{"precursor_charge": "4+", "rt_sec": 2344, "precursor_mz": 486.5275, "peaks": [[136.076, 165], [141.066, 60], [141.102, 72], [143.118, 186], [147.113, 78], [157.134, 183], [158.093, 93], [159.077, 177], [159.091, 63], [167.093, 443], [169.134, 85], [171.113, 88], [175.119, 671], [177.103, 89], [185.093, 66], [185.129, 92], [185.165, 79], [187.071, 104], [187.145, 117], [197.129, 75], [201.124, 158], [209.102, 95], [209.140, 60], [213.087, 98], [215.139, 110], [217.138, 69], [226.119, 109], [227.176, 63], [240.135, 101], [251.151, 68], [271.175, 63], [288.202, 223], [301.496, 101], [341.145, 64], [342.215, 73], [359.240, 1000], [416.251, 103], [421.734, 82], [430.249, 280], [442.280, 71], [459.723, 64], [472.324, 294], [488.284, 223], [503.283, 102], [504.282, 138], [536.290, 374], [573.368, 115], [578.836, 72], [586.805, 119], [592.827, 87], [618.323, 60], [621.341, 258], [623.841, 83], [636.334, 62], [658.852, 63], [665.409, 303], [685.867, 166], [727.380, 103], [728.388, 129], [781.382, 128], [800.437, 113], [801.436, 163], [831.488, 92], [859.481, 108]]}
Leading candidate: RPVVVNH(cam)PDLGETIAIR (75%) or (cam)-RPVVVNHPDLGETIAIR (15%)
Organism: Streptomyces peucetius
Measured neutral mass: 1942.081 Da
Identified fragments for the first candidate: 359.24 y3; 175.12 y1; 536.29 b9(2+); 665.41 b6; 472.32 y4; 430.25 b7(2+); 621.34 b11(2+); 288.20 y2; 143.12 LG-28 internal; 157.13 IA-28 internal; 159.08 GE-28 internal; 685.87 b12(2+); 187.15 TI-28 internal; 573.37 y5; 215.14 TI internal; 859.48 b7; 187.07 GE internal; 727.38 b13-18(2+); 213.09 PD internal; 158.09 y1-17; 185.13 IA internal; 171.11 LG internal; 592.83 b10(2+); 169.13 PV-28 internal; 421.73 b7-17(2+); 197.13 PV internal; 342.22 y3-17; 185.09 PD-28 internal; 271.18 y2-17

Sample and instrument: Taxon: Streptomyces peucetius subsp. caesius. Enzyme: trypsin. Setup: Q Exactive HF, HCD.